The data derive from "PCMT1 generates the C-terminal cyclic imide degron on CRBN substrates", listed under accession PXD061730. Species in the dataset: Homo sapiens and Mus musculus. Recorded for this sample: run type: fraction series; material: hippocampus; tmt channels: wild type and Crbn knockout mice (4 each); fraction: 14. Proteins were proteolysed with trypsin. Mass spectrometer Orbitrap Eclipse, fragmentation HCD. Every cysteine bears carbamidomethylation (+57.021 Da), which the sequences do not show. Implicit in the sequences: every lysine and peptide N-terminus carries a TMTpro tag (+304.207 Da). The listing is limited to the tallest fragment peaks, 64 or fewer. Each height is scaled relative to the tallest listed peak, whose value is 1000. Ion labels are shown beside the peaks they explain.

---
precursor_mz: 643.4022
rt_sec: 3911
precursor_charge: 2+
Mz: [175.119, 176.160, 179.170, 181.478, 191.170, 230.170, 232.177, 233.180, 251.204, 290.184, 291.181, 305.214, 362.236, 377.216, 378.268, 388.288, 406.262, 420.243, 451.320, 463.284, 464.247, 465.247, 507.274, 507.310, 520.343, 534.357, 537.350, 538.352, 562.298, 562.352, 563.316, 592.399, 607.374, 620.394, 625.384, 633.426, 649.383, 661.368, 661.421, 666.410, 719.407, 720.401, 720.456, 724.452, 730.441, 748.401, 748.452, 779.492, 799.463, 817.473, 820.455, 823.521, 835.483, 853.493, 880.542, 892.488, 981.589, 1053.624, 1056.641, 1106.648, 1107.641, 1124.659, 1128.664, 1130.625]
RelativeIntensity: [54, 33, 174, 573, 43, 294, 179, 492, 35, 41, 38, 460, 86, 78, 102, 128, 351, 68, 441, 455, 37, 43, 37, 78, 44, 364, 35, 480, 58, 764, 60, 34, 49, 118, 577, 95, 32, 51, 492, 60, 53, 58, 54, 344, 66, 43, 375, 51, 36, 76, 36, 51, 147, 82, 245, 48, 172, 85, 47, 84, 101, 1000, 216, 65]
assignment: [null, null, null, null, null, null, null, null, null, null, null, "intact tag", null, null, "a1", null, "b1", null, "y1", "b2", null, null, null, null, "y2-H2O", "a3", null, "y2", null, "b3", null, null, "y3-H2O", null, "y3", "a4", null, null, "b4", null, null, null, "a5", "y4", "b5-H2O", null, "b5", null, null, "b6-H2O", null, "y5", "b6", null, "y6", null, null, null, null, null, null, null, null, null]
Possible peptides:
- TGVVSSK - 99%
Monoisotopic mass: 1284.7898 Da
Precursor mass error: +0.0 ppm
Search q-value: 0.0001
Neutral mass: 1284.790 Da
Order not shown by the fragments: none